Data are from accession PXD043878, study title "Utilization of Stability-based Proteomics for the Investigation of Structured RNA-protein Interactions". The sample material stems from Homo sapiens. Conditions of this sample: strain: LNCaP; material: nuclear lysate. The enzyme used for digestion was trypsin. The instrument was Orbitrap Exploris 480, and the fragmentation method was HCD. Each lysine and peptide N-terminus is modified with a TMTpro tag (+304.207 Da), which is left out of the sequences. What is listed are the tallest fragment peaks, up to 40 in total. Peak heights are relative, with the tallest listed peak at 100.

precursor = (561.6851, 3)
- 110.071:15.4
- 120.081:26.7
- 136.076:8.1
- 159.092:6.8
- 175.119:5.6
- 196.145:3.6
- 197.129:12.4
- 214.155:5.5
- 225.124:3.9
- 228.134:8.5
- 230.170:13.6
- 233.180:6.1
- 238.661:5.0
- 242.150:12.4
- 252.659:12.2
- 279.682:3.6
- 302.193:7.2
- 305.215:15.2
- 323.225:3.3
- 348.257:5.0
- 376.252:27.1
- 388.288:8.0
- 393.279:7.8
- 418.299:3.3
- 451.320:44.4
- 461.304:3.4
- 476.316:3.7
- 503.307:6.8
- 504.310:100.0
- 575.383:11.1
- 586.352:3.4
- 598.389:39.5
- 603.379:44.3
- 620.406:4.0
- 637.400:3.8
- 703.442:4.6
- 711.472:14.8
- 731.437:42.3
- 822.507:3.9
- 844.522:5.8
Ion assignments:
b2: 504.310
y1: 451.320
b3: 603.379
b4: 731.437
y2: 598.389
b1: 376.252
imm. F: 120.081
tag ion: 305.215
y3: 711.472
QL internal: 242.150
a3: 575.383
QV internal: 228.134
b5: 844.522
QL-CO internal: 214.155
a1: 348.257
a4: 703.442
y4-NH3: 822.507
a2: 476.316
b3-NH3: 586.352
Possible identities:
#1 AQVQLQLFK - almost certain
PTMs: only the fixed ones
Elemental formula: C66[13C]14H133N15[15N]4O19
Error: -2.5 ppm
Matched intensity: 74%
Bond coverage: 8 of 8
Source protein: Structural maintenance of chromosomes protein 1A (SMC1A, Q14683)
Position in protein: 219-227
Stretches of unproven order: none